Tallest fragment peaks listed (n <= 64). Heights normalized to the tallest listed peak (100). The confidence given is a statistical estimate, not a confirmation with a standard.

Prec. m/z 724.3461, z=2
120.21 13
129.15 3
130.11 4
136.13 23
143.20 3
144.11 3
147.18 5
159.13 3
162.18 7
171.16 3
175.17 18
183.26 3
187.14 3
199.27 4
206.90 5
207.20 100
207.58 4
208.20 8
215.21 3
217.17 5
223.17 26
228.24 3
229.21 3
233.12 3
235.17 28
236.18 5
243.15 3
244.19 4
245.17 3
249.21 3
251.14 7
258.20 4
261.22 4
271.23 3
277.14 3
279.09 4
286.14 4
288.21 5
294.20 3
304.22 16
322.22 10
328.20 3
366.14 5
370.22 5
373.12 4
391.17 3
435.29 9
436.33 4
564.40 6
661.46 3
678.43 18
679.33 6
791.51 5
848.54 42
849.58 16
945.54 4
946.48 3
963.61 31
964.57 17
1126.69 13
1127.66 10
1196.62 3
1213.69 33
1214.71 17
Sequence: SFSYDGINEFLR (prob. 99%)
Mods: none
Molecular formula: C66H94N16O21
Matched intensity: 74%
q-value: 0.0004
Protein: protein disulfide-isomerase (412526, A0A7M7R900)
Protein's organism: Apis mellifera
Order not shown by the fragments: S1-F2
Explained peaks:
120.21  immonium F
136.13  immonium Y
175.17  y1
207.20  a2
217.17  b2-H2O
235.17  b2
271.23  y2-NH3
288.21  y2
294.20  a3
304.22  b3-H2O
322.22  b3
435.29  y3
436.33  y3 isotope
564.40  y4
661.46  y5-NH3
678.43  y5
679.33  y5 isotope
791.51  y6
848.54  y7
849.58  y7 isotope
945.54  y8-H2O
963.61  y8
964.57  y8 isotope
1126.69  y9
1127.66  y9 isotope
1196.62  y10-NH3
1213.69  y10
1214.71  y10 isotope

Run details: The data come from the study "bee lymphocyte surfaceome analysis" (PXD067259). Material from Apis mellifera was analysed. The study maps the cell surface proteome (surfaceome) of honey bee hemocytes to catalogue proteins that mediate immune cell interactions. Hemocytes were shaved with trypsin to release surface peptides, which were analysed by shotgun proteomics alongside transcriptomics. The proteins were cleaved with trypsin. Acquisition details: instrument Orbitrap Exploris 240, fragmentation HCD. Low-resolution MS/MS; allow 0.5 m/z on fragment masses.